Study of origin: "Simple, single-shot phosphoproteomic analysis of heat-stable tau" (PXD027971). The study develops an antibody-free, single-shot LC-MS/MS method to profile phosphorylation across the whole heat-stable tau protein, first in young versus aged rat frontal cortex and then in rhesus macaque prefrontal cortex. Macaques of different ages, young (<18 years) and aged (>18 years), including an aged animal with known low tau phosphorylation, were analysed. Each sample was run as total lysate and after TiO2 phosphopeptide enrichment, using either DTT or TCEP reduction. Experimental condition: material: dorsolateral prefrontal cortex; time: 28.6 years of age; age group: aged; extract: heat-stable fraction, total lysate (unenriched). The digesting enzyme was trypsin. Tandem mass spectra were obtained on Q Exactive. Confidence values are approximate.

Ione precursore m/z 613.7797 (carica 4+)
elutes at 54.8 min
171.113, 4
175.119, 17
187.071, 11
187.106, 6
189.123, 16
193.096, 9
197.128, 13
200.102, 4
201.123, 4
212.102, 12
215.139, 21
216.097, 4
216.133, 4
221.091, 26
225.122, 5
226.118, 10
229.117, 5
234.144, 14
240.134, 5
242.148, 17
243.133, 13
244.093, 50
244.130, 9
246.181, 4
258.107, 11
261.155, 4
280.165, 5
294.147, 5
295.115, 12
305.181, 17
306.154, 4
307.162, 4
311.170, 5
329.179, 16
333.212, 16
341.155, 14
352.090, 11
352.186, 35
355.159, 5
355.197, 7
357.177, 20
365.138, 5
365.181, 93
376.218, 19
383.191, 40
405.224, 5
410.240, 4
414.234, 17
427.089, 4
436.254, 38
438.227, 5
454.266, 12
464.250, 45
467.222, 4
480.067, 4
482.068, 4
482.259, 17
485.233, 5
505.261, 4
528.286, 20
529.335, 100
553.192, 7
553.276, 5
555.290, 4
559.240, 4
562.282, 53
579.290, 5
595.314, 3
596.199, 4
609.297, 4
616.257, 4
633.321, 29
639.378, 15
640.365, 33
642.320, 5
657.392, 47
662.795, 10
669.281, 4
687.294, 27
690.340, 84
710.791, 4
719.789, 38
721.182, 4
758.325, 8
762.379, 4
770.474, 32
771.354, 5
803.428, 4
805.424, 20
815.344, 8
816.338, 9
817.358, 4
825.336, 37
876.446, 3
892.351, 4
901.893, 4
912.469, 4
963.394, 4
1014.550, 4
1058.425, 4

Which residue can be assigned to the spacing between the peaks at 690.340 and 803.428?
The observed gap, 113.088, agrees with the residue mass of leucine or isoleucine (L/I), 113.084.

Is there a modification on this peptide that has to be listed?
Negative.

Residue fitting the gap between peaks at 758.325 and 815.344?
For a gap of 57.019, the match is glycine (G), with residue mass 57.021.

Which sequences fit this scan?
1. KDEGEGAAGAGDHQDPNLGAGEAASK | 99%

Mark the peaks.
y2 +SK 234.144
y3 +A 305.181
y4 +A 376.218
y5 +E 505.261
y6 +G 562.282
y7 +A 633.321
y8 +G 690.340
y9 +L 803.428
b2 +KD 244.130
b5 +EGE 559.240
b6 +G 616.257
b7 +A 687.294
b8 +A 758.325
b9 +G 815.344
b12 +AGD 1058.425
b15++ +HQD 719.789
b17++ +PN 825.336
b2-H2O 226.118
b3-H2O 355.159
b7-H2O 669.281
b15-H2O++ 710.791
b17-H2O++ 816.338
b19-NH3++ 901.893
a2 216.133
internal GAA 200.102
internal LGA 242.148
internal GEG 244.093
internal EGA 258.107